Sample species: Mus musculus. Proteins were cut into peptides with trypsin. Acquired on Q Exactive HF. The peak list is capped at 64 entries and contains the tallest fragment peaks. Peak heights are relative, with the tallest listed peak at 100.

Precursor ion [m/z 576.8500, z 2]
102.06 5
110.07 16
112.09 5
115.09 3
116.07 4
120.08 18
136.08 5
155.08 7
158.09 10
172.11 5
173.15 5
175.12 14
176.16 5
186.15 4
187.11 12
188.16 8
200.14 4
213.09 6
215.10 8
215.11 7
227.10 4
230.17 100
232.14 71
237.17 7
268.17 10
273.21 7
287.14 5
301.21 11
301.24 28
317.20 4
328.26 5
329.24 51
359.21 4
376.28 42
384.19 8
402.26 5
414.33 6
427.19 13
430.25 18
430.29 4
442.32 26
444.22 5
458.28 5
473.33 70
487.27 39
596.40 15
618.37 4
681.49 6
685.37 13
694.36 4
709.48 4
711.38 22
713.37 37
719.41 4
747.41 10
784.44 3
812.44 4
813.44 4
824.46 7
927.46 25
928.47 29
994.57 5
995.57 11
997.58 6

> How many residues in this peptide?
Residues: 9.

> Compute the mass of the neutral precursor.
The value is 1151.685 Da, the product of (m/z − 1.00728) and 2.

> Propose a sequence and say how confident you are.
(tmt)-VIPGLPDGR (confidence 90%)

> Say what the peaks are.
mz,ion
112.09,imm(R-NH3)
158.09,y1-NH3
175.12,y1
215.11,y2-NH3
230.17,whole tag
232.14,y2
268.17,internal-IPG
301.24,a1
329.24,b1
414.33,a2
427.19,y4-NH3
442.32,b2
444.22,y4
596.40,b4
681.49,a5
694.36,y7-NH3
709.48,b5
711.38,y7
824.46,y8